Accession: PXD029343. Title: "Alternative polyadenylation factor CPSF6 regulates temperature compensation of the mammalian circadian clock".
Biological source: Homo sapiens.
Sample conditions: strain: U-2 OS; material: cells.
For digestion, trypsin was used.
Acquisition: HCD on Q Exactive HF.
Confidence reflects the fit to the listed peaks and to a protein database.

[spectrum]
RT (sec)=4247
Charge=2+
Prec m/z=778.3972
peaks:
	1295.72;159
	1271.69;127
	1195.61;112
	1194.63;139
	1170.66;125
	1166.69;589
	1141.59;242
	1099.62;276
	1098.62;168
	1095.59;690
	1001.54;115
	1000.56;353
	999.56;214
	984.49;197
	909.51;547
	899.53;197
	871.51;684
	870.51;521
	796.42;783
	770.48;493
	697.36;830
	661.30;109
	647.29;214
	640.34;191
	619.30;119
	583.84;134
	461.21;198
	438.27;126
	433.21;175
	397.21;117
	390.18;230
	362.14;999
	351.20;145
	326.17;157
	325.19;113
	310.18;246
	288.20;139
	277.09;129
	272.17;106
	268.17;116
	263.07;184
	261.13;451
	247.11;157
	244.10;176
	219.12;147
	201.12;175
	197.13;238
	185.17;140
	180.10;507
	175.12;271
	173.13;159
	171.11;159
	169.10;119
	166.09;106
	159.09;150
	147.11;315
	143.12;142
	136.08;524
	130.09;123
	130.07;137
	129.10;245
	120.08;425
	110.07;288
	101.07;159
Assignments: 147.11: y1 +K | 310.18: y2 +Y | 640.34: y6 | 697.36: y7 +G | 796.42: y8 +V | 909.51: y9 +I | 1095.59: y10 +W | 362.14: b3 +VDM[+15.9949] | 461.21: b4 +V | 647.29: b5 +W | 129.10: y1-H2O | 130.09: y1-NH3 | 397.21: b4-CH4SO | 433.21: a4 | 619.30: a5 | 136.08: imm(Y) | 159.09: imm(W)
Match: VDM[+15.9949]VWIVGGSSVYK, probability 0.99
Calculated mass: 1554.7752 Da; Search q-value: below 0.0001; Source protein: Dihydrofolate reductase (DHFR, P00374); Protein positions: 110-123; Species: Homo sapiens; Precursor neutral mass: 1554.780 Da